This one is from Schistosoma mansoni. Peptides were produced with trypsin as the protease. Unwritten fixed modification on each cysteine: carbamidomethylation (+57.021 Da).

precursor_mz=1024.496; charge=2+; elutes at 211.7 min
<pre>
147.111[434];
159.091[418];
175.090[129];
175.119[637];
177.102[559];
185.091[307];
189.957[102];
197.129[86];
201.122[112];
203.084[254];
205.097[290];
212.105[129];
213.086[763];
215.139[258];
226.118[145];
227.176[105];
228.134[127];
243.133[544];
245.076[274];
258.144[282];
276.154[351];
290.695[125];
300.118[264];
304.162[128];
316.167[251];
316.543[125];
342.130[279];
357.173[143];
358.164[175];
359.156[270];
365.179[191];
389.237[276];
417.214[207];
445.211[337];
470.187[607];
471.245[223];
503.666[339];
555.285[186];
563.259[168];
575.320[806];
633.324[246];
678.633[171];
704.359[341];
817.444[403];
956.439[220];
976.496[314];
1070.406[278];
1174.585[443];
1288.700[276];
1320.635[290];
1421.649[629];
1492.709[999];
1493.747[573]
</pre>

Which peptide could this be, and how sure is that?
GFSPDEQLDEIIEWLEK
Certainty: near certain

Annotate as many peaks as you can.
y1 = 147.111, imm. W = 159.091, a2 = 177.102, b2 = 205.097, y2-18 = 258.144, y2 = 276.154, int. SPD = 300.118, int. PDE = 342.130, int. QLD = 357.173, y3 = 389.237, int. PDEQ = 470.187, int. LDEI = 471.245, y4 = 575.320, y5 = 704.359, y6 = 817.444, y9 = 1174.585